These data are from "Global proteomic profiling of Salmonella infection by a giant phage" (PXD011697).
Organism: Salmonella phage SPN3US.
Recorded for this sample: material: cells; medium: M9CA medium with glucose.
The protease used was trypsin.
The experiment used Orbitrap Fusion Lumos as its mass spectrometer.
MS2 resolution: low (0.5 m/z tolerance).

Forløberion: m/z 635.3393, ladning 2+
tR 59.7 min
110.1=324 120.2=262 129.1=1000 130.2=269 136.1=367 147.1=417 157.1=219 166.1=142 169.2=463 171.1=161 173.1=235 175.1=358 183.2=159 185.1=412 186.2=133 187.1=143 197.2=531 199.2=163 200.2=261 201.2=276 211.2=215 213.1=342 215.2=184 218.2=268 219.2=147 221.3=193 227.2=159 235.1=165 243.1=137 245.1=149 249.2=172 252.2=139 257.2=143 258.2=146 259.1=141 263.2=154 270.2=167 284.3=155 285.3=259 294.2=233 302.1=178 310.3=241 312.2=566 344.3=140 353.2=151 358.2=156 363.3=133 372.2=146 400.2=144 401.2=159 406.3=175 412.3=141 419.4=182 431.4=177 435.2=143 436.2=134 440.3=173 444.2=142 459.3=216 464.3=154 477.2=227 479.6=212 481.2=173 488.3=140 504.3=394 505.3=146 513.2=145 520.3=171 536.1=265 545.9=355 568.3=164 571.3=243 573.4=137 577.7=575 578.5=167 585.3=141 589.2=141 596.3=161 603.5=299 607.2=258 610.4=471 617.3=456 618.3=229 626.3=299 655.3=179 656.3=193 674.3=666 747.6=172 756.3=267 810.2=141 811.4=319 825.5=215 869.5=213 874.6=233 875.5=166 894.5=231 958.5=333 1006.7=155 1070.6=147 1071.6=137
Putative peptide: DPVFHPLM[+15.9949]VAK
Chance of being right: 99%
Modifications: oxidation on M8
Explained intensity: 29%
Backbone bonds with an ion: 7 of 10
Protein match: Uncharacterized protein (SPN3US_0036, G5DEC9)
Location: 411-421
Ion assignments: {"immonium H": 110.1, "immonium F": 120.2, "y1-H2O": 129.1, "y1": 147.1, "a2": 185.1, "y2-H2O": 200.2, "y2-NH3": 201.2, "b2": 213.1, "y2": 218.2, "b3-H2O": 294.2, "b3": 312.2, "y7 2+": 406.3, "b4": 459.3, "y4": 464.3, "b5": 596.3, "parent-H2O 2+": 626.3, "y6": 674.3, "y7": 811.4, "y8": 958.5}